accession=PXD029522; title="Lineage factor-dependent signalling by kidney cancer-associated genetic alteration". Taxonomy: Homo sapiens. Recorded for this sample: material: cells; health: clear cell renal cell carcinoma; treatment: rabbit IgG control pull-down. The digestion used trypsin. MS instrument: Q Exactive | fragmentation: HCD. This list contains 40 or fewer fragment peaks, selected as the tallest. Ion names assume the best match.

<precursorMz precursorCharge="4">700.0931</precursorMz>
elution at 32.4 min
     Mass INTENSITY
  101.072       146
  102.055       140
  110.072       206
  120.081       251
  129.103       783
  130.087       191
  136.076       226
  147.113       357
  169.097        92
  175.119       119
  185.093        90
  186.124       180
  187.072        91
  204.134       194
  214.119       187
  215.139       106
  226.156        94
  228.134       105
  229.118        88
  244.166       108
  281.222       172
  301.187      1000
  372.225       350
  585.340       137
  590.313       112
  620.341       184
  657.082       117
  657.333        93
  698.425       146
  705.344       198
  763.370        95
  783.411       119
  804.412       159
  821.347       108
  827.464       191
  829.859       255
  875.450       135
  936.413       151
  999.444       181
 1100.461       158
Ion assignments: 147.113: y1; 204.134: y2; 301.187: y3; 372.225: y4; 585.340: y6; 698.425: y7; 827.464: y8; 829.859: b15++; 936.413: b17++; 129.103: y1-H2O; 130.087: y1-NH3; 186.124: y2-H2O; 821.347: b15-NH3++; 169.097: int AP; 214.119: int VN; 215.139: int LT; 228.134: int IN; 229.118: int VE; 101.072: immonium Q; 102.055: immonium E; 110.072: immonium H
Shortlist:
* HKEEM[Oxidation]SQLTGQNSGDVNVEINVAPGK (prob. 90%)
Modified residues: oxidation on M5 | Elemental formula: C115H189N35O44S | Calculated monoisotopic mass: 2796.3348 Da | Error: +3.0 ppm | Explained intensity: 65% | Bonds covered: 9 of 25 | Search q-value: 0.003 | Source protein: Keratin, type I cytoskeletal 9 (KRT9, P35527) | Residues: 292-317 | Taxon: Homo sapiens | Measured neutral mass: 2796.343 Da